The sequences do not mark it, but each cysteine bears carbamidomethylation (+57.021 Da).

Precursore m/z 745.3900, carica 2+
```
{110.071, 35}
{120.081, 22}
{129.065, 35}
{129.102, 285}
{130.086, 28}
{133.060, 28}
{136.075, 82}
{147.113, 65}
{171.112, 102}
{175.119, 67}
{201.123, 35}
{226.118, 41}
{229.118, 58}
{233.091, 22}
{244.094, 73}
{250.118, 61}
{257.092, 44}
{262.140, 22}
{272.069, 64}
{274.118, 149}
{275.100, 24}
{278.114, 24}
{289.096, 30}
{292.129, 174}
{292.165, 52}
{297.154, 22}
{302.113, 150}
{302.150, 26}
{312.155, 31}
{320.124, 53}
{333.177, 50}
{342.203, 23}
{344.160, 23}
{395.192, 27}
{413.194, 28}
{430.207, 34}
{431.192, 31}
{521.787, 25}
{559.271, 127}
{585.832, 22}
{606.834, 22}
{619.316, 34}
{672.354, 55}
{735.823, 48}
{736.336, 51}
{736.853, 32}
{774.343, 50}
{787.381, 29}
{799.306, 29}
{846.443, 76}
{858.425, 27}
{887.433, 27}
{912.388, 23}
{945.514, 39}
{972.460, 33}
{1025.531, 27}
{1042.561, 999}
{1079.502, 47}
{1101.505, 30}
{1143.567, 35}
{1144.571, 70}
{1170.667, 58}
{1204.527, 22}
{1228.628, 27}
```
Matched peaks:
y1 +R	175.12
y6	619.32
y8 +VQ	846.44
y9 +V	945.51
y10 +P	1042.56
y10(2+)	521.79
y11 +K	1170.67
y11(2+)	585.83
b2 +[+42.0106]-NY	320.12
y10-17	1025.53
b2-18	302.11
b3-18	430.21
b3-17	431.19
a1	129.07
a2	292.13
internal-YK	292.17
imm. Y	136.08
Assignment: [+42.0106]-NYKPVVQTTGNAR
Confidence: 0.99
Mods: acetylation on the N-terminus | Elemental formula: C64H104N20O21 | Calculated monoisotopic mass: 1488.7685 Da | Explained intensity: 47% | From protein: Neutral cholesterol ester hydrolase 1 (NCEH1, Q6PIU2) | Residues: 299-311 | Protein's organism: Homo sapiens

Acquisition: Species of origin: Homo sapiens. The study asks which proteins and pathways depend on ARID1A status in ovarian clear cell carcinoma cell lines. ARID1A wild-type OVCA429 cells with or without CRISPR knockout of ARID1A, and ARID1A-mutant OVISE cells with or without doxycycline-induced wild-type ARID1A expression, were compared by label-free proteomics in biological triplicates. Experimental condition: strain: OVISE; material: cultured cells; genotype: ARID1A mutant with tet-inducible wild-type ARID1A; treatment: vehicle (DMSO); time: 96 h; medium: RPMI 1640 with 10% fetal calf serum. Digestion protease: trypsin. How were the ions fragmented? By HCD.